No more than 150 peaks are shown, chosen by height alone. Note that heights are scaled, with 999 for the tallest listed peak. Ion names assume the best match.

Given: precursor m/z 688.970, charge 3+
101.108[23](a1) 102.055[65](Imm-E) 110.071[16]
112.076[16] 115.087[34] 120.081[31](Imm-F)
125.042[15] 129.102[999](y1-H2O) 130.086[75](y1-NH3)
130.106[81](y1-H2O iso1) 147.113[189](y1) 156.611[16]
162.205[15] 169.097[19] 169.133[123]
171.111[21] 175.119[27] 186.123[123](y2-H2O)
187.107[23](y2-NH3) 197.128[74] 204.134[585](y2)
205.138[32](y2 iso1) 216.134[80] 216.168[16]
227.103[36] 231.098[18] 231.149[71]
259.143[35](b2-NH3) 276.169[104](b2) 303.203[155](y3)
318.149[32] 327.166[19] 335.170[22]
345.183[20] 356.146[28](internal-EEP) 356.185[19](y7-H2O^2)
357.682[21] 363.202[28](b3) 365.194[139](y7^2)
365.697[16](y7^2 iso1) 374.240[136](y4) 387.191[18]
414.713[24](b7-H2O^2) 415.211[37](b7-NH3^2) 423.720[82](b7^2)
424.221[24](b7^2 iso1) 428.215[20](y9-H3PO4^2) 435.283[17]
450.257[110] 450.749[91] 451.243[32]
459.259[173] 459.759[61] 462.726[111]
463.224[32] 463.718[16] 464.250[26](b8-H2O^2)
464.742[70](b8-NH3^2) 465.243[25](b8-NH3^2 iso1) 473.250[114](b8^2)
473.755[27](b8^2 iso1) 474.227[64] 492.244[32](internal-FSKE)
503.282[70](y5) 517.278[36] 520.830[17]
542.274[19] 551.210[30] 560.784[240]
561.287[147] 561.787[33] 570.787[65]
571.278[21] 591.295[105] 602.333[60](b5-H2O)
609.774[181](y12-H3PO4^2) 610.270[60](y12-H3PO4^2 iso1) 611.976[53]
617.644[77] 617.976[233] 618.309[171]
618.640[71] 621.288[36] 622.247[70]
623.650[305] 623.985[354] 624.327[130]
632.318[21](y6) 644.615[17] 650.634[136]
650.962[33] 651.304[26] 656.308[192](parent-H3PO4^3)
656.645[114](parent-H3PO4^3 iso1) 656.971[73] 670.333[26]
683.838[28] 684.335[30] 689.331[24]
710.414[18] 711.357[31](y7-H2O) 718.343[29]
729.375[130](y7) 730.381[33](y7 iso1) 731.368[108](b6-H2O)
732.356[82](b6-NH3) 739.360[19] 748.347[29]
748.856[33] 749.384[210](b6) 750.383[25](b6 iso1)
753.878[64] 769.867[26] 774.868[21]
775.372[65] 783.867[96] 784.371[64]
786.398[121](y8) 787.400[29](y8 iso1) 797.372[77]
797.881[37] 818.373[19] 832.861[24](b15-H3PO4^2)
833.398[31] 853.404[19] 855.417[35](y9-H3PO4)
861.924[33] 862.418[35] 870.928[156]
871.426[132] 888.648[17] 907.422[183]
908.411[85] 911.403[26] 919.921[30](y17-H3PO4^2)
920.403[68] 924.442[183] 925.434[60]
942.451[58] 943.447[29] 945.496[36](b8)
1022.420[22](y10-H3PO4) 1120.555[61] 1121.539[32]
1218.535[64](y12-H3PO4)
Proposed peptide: KFSKEEPVS[Phospho]S[Phospho]GPEEAVGK, very strong
Theoretical neutral mass: 2063.8854 Da
Intensity explained: 46%
Cleavages seen: 13 of 17
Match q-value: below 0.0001
Source protein: Nucleolar protein 56 (NOP56, O00567)
Location: 561-578
Protein's organism: Homo sapiens
Measured neutral mass: 2063.888 Da
Stretches of unproven order: K1-F2, K4-E6

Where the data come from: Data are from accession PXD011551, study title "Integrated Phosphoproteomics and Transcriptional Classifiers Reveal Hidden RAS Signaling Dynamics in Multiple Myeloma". The sample material stems from Homo sapiens. Digestion protease: trypsin. Instrument = Q Exactive Plus; fragmentation = HCD.